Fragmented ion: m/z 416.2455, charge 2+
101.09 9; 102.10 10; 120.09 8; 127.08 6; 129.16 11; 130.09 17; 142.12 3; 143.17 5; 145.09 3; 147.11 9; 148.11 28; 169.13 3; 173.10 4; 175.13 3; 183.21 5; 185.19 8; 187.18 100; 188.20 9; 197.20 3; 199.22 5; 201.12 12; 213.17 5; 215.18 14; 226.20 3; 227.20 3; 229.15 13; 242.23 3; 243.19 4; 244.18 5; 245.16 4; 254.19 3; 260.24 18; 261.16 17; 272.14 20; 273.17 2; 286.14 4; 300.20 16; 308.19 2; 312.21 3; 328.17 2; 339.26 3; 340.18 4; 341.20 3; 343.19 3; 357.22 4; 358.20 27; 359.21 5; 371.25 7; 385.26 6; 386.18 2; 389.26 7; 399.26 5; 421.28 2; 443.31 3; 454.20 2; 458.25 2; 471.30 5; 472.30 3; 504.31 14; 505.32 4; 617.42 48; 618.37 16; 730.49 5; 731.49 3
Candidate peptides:
1. TLLDELK: near certain
Modifications: none
Molecular formula: C37H66N8O13
Calculated mass: 830.4749 Da
Share of listed intensity explained: 52%
Bonds covered: 6 of 6
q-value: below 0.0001
From protein: Translation initiation factor 2 subunit alpha (Nmar_0077, A9A116)
Organism: Nitrosopumilus maritimus
Interpreted peaks: y1 +K (147.11) | y2 +L (260.24) | y3 +E (389.26) | y4 +D (504.31) | y5 +L (617.42) | y6 +L (730.49) | b2 +TL (215.18) | b3 +L (328.17) | b4 +D (443.31) | y1-H2O (129.16) | y1-NH3 (130.09) | y2-H2O (242.23) | y2-NH3 (243.19) | y3-H2O (371.25) | b2-H2O (197.20) | a2 (187.18) | a3 or y5-H2O²⁺ (300.20) | y4 isotope (505.32) | y5 isotope (618.37) | y6 isotope (731.49)

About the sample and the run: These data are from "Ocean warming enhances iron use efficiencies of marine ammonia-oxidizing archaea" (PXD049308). Sampled organism(s): Nitrosopumilus maritimus SCM1. The peptides result from digestion with trypsin. The peptides were measured on Orbitrap Fusion. Fragments were measured at unit resolution, so match them within 0.5 m/z.